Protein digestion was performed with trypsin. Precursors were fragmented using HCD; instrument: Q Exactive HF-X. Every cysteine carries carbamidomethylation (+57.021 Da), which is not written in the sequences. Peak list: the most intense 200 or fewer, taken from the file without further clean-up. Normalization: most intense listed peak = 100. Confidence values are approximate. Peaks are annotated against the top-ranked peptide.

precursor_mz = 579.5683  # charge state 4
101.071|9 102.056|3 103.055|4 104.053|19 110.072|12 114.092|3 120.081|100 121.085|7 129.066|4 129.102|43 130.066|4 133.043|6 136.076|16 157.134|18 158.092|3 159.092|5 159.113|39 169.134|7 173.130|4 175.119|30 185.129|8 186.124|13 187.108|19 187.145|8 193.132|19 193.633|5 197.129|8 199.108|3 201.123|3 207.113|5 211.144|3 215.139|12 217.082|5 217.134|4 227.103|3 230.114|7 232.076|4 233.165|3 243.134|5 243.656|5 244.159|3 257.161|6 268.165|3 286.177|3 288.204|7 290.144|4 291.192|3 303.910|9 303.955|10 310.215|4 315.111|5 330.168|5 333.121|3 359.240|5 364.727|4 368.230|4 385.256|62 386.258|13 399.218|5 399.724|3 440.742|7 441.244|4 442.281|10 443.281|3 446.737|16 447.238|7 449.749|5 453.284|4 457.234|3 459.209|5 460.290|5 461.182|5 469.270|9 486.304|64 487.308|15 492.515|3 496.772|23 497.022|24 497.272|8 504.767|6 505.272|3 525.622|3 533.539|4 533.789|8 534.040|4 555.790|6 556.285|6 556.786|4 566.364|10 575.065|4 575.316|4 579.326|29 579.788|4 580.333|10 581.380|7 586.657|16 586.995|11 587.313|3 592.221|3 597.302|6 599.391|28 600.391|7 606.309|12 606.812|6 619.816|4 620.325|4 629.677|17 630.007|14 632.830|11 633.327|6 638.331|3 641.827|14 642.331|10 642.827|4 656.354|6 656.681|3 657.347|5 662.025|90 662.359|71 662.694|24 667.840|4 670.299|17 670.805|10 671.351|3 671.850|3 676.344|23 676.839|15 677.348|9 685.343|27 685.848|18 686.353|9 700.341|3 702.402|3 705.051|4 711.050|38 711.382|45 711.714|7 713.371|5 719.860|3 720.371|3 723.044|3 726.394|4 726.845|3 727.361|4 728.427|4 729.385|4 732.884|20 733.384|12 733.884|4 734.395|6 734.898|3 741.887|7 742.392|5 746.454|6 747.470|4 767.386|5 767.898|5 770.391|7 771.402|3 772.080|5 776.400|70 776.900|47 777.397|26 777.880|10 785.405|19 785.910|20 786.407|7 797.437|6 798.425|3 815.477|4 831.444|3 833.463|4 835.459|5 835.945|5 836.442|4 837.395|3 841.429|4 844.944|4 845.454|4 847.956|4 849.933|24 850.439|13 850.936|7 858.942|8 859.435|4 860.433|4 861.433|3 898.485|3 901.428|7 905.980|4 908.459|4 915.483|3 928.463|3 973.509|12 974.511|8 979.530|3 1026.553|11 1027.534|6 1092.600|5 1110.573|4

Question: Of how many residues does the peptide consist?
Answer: 21 residues long.

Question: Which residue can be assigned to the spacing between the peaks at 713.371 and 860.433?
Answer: A residue mass of 147.068, that of phenylalanine (F), matches the observed gap of 147.062.

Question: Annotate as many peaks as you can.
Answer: 101.07 [GA-CO internal], 102.06 [imm(E)], 110.07 [imm(H)], 120.08 [imm(F)], 121.09 [imm(F) iso1], 129.07 [GA internal], 158.09 [y1-NH3], 173.13 [SL-CO internal], 175.12 [y1], 187.15 [LT-CO internal], 193.13 [y3^2+], 193.63 [y3^2+ iso1], 197.13 [LT-H2O internal], 199.11 [TP internal], 201.12 [SL internal], 211.14 [PL internal], 215.14 [LT internal], 243.66 [y4^2+], 244.16 [y4^2+ iso1], 288.20 [y2], 291.19 [y5-H2O^2+], 364.73 [y6-H2O^2+], 368.23 [y3-NH3], 385.26 [y3], 386.26 [y3 iso1], 457.23 [b13^3+], 469.27 [y4-NH3], 486.30 [y4], 487.31 [y4 iso1], 555.79 [b10^2+], 575.07 [precursor-H2O^4+], 575.32 [precursor-NH3^4+], 581.38 [y5-H2O], 597.30 [b11-H2O^2+], 599.39 [y5], 600.39 [y5 iso1], 606.31 [b11^2+], 606.81 [b11^2+ iso1], 632.83 [b12-H2O^2+], 633.33 [b12-H2O^2+ iso1], 641.83 [b12^2+], 642.33 [b12^2+ iso1], 676.34 [b13-H2O^2+], 676.84 [b13-H2O^2+ iso1], 685.34 [b13^2+], 685.85 [b13^2+ iso1], 686.35 [b13^2+ iso2], 713.37 [b7], 728.43 [y13^2+], 732.88 [b14-H2O^2+], 733.38 [b14-H2O^2+ iso1], 733.88 [b14-H2O^2+ iso2], 741.89 [b14^2+], 742.39 [b14^2+ iso1], 746.45 [y6], 776.40 [b15-H2O^2+], 776.90 [b15-H2O^2+ iso1], 777.40 [b15-H2O^2+ iso2], 785.41 [b15^2+], 785.91 [b15^2+ iso1], 786.41 [b15^2+ iso2], 815.48 [y7-H2O], 849.93 [b16-H2O^2+], 850.44 [b16-H2O^2+ iso1], 850.94 [b16-H2O^2+ iso2], 858.94 [b16^2+], 860.43 [b8], 861.43 [b8 iso1], 915.48 [b17^2+], 973.51 [b9], 974.51 [b9 iso1], 1092.60 [y20-H2O^2+], 1110.57 [b10]

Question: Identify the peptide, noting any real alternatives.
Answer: LGAAERDFIHTASLSFLTPLR
Reliability: 0.99